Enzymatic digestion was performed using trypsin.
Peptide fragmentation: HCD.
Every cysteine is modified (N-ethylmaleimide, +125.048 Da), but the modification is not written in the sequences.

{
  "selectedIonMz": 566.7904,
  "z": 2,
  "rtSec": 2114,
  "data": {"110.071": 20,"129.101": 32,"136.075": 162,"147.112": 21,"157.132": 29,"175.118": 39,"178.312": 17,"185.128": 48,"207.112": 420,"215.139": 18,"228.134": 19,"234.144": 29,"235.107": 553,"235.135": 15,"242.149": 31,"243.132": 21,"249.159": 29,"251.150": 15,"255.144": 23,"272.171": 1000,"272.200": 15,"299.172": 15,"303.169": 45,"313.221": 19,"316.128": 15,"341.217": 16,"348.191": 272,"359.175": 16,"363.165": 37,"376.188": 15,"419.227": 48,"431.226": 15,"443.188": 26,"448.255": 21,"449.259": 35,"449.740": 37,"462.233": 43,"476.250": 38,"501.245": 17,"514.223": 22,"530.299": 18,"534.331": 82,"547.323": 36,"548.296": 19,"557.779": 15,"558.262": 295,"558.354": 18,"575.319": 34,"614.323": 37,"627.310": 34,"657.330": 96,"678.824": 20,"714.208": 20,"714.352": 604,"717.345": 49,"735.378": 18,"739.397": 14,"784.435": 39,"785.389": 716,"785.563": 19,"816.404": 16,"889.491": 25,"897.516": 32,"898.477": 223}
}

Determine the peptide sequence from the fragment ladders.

Taking the precursor at m/z 566.7904 with its charge of 2+, we get a neutral mass of 1131.566 Da.

Start at 19.018 (water plus a proton) and follow the y series from the C-terminus:
y1 175.118: +156.100 = R
y2 272.171: +97.053 = P
y4 501.245: +229.074 = maybe D + N; order not shown
y5 558.262: +57.017 = G
y6 657.330: +99.068 = V
y7 714.352: +57.022 = G
y8 785.389: +71.037 = A
y9 898.477: +113.088 = L/I
Whole peptide (MH+) minus the last y ion: 234.10 = maybe A + Y, or F + S, or H + P; order not shown

Here is the b series, read from the N-terminus and starting from a proton (1.007):
b2 235.107: +234.100 = maybe A + Y, or F + S, or H + P; order not shown
b3 348.191: +113.084 = L/I
b4 419.227: +71.036 = A
b5 476.250: +57.023 = G
b6 575.319: +99.069 = V

Putting the steps together: <gap 234.100>LAGVG<gap 229.074>PR. This is not a full sequence. Mass does not tell L from I, so L stands for either.

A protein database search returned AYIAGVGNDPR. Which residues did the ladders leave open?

AY accounts for the 234.100 gap (calc. 234.100).
ND accounts for the 229.074 gap (calc. 229.070).
The whole peptide comes to 1131.567 Da, against 1131.566 measured.

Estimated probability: 0.99
What each peak is:
136.075	imm(Y)
157.132	int. IA-28
175.118	y(1)
185.128	int. IA
207.112	a(2)
228.134	int. AGV
235.107	b(2)
242.149	int. IAG
255.144	y(2)-17
272.171	y(2)
341.217	int. IAGV
348.191	b(3)
419.227	b(4)
448.255	a(5)
449.740	y(9)^2
476.250	b(5)
501.245	y(4)
547.323	a(6)
557.779	parent-18^2
558.262	y(5)
575.319	b(6)
614.323	b(7)-18
657.330	y(6)
714.352	y(7)
785.389	y(8)
898.477	y(9)